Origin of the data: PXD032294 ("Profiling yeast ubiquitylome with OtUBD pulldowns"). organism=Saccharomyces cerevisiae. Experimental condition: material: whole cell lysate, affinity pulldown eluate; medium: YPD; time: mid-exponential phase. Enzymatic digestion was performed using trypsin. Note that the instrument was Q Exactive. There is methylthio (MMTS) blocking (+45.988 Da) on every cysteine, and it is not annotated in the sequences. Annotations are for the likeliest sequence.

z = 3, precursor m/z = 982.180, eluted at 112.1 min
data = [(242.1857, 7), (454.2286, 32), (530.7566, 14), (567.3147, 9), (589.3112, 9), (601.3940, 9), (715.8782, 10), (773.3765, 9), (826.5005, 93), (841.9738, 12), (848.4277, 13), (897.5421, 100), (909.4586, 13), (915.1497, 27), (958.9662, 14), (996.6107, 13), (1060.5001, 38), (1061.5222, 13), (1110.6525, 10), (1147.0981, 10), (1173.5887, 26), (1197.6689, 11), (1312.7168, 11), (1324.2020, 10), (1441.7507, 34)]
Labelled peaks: 601.39 = y5 | 826.50 = y7 | 897.54 = y8 | 996.61 = y9 | 1110.65 = y10 | 1197.67 = y11 | 1312.72 = y12 | 1441.75 = y13 | 841.97 = y15(2+) | 242.19 = y2-18 | 454.23 = int(PQLD) | 567.31 = int(PQLDL) | 589.31 = int(PPASVH)
Peptide call: TTPPASVHSATPDIKEDSNVAPQLDLLK
Confidence: probable
Modified residues: none; Calculated monoisotopic mass: 2943.5189 Da; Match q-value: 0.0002; Protein: Golgi to ER traffic protein 2 (GET2, P40056); Residues: 55-82; Observed mass: 2943.518 Da